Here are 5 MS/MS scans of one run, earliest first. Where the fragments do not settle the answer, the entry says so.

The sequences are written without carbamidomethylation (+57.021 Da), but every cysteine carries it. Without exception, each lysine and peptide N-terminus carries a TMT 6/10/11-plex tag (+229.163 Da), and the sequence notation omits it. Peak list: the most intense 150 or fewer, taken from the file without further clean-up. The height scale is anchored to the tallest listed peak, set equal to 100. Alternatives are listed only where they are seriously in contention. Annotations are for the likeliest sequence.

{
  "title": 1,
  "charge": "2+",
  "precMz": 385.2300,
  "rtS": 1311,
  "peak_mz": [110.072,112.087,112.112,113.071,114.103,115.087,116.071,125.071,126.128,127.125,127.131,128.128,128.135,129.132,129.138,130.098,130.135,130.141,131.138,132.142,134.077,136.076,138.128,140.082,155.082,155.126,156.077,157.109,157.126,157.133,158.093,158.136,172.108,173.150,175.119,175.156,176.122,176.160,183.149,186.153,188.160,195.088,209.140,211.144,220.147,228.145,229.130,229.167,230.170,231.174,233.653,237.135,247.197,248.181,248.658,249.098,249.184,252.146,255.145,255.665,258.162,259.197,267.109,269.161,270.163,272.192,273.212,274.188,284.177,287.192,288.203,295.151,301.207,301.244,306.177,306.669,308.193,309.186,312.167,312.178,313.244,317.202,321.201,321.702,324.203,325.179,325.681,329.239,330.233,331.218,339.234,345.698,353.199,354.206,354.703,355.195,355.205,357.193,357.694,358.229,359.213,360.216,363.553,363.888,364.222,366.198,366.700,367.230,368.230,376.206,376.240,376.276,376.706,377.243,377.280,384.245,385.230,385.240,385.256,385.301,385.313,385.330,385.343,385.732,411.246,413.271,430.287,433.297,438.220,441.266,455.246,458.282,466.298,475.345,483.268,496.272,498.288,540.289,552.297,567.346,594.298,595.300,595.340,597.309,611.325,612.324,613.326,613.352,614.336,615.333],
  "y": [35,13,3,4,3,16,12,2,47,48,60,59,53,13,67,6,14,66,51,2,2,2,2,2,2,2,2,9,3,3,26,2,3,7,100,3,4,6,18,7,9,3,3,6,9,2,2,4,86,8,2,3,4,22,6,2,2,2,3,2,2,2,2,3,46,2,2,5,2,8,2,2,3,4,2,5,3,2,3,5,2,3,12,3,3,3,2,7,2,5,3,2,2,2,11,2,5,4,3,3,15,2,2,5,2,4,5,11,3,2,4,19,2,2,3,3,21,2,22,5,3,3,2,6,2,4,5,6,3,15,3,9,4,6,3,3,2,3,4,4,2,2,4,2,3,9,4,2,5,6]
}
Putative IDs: no peptide assigned

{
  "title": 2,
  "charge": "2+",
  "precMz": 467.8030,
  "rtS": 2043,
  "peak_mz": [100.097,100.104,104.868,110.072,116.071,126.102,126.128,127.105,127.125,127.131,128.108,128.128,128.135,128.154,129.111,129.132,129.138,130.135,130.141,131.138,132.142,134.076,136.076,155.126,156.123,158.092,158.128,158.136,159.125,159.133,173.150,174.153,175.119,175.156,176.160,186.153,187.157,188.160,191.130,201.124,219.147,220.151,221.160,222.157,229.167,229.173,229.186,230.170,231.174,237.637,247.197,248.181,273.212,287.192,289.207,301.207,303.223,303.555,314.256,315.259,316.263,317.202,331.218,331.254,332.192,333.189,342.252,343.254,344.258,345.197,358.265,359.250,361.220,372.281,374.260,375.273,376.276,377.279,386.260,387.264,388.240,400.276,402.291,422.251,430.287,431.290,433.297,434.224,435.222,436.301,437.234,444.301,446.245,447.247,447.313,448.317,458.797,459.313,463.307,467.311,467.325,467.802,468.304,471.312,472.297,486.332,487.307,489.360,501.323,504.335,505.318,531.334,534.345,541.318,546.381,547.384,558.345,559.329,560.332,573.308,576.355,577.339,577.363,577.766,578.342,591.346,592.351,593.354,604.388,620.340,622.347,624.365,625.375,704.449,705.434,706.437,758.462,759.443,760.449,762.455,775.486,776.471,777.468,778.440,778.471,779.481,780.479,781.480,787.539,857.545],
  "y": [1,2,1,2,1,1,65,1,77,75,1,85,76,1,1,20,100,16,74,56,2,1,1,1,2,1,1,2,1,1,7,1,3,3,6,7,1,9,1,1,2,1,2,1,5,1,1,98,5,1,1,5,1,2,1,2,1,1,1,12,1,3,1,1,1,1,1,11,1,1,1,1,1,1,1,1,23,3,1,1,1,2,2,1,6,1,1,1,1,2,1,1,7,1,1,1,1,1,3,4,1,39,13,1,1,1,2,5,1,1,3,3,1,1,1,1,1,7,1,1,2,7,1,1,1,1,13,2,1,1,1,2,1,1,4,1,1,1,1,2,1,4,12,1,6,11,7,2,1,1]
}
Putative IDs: unknown

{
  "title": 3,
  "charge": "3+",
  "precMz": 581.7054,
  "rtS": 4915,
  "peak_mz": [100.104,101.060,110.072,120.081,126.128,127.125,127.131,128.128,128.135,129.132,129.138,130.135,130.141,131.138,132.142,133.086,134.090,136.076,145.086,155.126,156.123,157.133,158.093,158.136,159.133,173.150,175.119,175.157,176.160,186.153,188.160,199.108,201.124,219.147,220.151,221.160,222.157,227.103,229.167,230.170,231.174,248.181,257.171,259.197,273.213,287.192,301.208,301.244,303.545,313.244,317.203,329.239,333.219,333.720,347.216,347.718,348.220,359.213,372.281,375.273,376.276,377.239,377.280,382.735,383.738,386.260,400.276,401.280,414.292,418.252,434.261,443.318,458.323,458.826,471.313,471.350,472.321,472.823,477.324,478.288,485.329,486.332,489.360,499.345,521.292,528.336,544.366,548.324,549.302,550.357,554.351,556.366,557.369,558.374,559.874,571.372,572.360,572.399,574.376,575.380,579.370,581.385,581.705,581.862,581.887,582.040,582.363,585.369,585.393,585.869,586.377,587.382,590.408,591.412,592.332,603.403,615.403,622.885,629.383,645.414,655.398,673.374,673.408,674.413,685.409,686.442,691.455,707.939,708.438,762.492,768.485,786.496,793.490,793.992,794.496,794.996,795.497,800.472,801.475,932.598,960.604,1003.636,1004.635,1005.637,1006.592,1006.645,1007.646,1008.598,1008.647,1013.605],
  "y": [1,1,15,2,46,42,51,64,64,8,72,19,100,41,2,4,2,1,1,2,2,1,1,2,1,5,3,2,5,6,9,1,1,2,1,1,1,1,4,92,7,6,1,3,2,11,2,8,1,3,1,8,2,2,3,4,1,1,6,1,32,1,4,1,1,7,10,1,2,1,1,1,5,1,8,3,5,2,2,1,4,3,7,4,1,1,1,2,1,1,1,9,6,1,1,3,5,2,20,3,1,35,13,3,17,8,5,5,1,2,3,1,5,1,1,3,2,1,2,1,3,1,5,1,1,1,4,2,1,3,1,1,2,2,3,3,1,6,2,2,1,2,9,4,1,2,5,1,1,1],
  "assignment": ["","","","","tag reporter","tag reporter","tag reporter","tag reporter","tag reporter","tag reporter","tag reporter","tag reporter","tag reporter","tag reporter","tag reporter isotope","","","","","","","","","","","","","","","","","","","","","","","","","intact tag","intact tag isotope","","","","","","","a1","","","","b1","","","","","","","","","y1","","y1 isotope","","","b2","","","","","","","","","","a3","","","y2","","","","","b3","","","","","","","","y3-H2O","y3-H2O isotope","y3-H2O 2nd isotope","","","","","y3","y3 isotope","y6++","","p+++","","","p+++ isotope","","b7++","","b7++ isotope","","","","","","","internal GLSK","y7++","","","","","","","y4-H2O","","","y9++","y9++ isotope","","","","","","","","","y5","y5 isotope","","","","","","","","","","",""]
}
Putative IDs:
1. VGLSKPEPTK	fairly confident
Mods: only the fixed ones
Bond coverage: 8 of 9
From protein: Inosine/uridine-preferring nucleoside hydrolase domain-containing protein (EMIHUDRAFT_354643, R1CNC9)
Residues the ladder does not order: P6-E7

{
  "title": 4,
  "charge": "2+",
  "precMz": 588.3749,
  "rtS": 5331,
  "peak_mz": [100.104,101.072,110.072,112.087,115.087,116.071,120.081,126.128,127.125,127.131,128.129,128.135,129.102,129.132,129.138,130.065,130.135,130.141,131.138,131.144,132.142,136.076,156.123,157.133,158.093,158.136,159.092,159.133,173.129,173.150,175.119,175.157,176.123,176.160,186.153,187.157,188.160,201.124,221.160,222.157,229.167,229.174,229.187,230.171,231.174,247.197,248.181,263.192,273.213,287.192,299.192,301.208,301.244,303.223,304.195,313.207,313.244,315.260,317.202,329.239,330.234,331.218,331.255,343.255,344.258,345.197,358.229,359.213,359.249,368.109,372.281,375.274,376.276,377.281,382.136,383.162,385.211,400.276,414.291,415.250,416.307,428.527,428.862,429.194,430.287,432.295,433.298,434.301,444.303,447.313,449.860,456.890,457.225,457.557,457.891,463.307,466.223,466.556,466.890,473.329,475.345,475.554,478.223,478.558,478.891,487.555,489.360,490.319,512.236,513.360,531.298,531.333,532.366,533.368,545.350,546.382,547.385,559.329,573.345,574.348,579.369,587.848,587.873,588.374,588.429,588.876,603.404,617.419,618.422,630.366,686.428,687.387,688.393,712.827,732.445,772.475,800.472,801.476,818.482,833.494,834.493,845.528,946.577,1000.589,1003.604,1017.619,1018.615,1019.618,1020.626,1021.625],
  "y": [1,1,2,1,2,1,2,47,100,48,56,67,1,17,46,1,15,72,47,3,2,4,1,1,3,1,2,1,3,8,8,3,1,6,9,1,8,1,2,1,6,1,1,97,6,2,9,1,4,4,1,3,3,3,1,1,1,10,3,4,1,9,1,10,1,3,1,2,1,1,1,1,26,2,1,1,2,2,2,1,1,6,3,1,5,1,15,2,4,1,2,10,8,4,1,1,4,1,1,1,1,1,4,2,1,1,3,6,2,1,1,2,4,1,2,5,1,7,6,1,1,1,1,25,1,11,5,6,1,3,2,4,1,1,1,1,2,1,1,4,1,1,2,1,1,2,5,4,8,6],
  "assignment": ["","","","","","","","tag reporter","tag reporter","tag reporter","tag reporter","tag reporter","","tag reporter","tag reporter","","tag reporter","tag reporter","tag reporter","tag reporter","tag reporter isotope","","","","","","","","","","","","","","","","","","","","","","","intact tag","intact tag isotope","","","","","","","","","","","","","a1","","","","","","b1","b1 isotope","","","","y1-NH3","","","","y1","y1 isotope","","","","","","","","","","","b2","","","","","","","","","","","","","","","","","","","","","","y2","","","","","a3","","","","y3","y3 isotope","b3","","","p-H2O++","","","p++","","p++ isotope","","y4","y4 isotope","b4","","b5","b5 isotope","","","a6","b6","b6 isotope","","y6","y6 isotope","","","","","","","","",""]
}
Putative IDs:
1. LSEAGLK	leaning

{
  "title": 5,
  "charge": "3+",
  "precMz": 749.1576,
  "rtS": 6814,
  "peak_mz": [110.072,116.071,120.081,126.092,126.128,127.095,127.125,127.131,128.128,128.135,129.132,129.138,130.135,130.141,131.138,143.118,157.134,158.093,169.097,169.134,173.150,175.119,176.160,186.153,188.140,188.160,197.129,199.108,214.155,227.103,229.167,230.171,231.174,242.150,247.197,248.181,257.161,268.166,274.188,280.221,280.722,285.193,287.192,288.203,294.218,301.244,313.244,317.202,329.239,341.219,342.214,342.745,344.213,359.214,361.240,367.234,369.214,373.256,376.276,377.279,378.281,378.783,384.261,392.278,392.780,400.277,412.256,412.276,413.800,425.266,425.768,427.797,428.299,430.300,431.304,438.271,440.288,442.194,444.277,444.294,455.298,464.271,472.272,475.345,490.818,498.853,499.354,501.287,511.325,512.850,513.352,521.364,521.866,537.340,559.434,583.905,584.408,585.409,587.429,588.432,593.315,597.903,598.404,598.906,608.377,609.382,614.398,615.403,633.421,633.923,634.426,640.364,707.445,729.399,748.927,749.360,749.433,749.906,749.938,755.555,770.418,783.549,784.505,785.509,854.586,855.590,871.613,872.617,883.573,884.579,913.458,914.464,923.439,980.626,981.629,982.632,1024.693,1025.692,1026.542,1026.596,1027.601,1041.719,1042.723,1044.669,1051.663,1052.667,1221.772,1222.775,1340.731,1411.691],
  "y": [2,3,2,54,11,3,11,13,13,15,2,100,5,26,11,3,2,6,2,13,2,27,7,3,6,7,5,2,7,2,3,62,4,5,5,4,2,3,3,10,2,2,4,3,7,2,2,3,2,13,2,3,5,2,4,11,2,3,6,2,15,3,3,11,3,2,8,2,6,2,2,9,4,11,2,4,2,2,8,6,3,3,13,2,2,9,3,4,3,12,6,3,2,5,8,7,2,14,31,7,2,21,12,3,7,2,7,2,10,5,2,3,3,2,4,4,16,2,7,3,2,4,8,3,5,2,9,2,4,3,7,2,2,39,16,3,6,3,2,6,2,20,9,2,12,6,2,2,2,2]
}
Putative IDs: no peptide assigned

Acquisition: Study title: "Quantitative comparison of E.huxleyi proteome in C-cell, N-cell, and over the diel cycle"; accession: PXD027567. The specimen is from Emiliania huxleyi. Cells sonicated in SDS buffer, FASP/on-filter tryptic digest, TMT labelling, C18 desalting; nanoLC (EASY-nLC 1000, C18, 4 h gradient) on Q Exactive HF. Digestion was done with trypsin. The instrument was Q Exactive HF, and the fragmentation method was HCD.